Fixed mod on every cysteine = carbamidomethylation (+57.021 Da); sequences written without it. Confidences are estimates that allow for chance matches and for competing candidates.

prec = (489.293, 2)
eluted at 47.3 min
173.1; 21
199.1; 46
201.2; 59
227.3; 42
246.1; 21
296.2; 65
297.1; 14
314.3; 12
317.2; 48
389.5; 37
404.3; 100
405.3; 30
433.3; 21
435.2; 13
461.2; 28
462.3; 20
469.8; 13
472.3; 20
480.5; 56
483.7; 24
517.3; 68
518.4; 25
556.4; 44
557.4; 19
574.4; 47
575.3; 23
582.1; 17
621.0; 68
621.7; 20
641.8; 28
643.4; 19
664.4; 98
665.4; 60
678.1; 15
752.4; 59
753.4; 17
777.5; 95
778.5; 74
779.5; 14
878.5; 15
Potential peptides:
  VTIFLSAAR [99%]
Modified residues: none
Theoretical neutral mass: 976.5706 Da
Matched intensity: 63%
Cleavages seen: 7 of 8
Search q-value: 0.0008
From protein: Small ribosomal subunit protein uS3 (rpsC, U1F7X7)
Residues the ladder does not order: A8-R9
Peaks accounted for:
173.1; 21 a2
199.1; 46 unknown
201.2; 59 b2
227.3; 42 unknown
246.1; 21 y2
296.2; 65 b3-H2O
297.1; 14 unknown
314.3; 12 b3
317.2; 48 y3
389.5; 37 y7++
404.3; 100 y4
405.3; 30 y4 isotope
433.3; 21 a4
435.2; 13 unknown
461.2; 28 b4
462.3; 20 unknown
469.8; 13 unknown
472.3; 20 unknown
480.5; 56 precursor-H2O++
483.7; 24 unknown
517.3; 68 y5
518.4; 25 y5 isotope
556.4; 44 b5-H2O
557.4; 19 b5-H2O isotope
574.4; 47 b5
575.3; 23 b5 isotope
582.1; 17 unknown
621.0; 68 unknown
621.7; 20 unknown
641.8; 28 unknown
643.4; 19 b6-H2O
664.4; 98 y6
665.4; 60 unknown
678.1; 15 unknown
752.4; 59 unknown
753.4; 17 unknown
777.5; 95 y7
778.5; 74 unknown
779.5; 14 unknown
878.5; 15 y8

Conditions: Origin (species): Cutibacterium granulosum DSM 20700. Protein cleavage by trypsin. Fragmentation: CID; instrument: Orbitrap Fusion Lumos. Low-resolution MS/MS; allow 0.5 m/z on fragment masses.